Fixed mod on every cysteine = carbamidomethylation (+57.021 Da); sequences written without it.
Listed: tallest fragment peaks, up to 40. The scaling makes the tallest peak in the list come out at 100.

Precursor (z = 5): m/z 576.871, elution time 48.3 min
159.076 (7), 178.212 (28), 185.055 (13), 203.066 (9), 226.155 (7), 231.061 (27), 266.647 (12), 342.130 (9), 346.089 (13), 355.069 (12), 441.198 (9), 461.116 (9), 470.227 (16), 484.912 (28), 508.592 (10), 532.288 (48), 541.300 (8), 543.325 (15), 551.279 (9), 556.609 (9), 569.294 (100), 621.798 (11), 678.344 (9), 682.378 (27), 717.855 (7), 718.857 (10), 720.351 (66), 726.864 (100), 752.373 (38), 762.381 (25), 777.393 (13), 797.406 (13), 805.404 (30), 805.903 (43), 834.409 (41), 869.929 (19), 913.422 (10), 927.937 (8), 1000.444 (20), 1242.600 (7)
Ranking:
1. KPEDVLDDDDAGSAPLK[GG]SSGQHQNDK, probability 0.99
PTMs: a diglycine remnant of ubiquitin on K17 | Calculated monoisotopic mass: 2879.3169 Da | Bonds covered: 14 of 25 | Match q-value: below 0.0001
Peaks accounted for:
m/z 159.076: internal-SA
m/z 203.066: internal-DD-CO
m/z 226.155: b2
m/z 231.061: internal-DD
m/z 342.130: internal-PED
m/z 346.089: internal-DDD
m/z 441.198: internal-PEDV
m/z 461.116: internal-DDDD
m/z 470.227: b4
m/z 484.912: y12 3+
m/z 508.592: y13 3+
m/z 541.300: a5
m/z 551.279: b5-H2O
m/z 556.609: y15 3+
m/z 569.294: b5
m/z 621.798: y10 2+
m/z 678.344: y11 2+
m/z 682.378: b6
m/z 717.855: y12-H2O 2+
m/z 726.864: y12 2+
m/z 762.381: y13 2+
m/z 797.406: b7
m/z 805.903: y14 2+
m/z 834.409: y15 2+
m/z 869.929: y16 2+
m/z 913.422: y8
m/z 1000.444: y9

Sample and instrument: The sample material stems from Homo sapiens. Conditions of this sample: strain: HEK293T; material: cells; genotype: mysterin RING finger mutant (H4014N) overexpression; extract: K-ε-GG ubiquitin remnant peptide enrichment. Proteins were proteolysed with trypsin. Mass spectrometer Orbitrap Fusion Lumos, fragmentation HCD.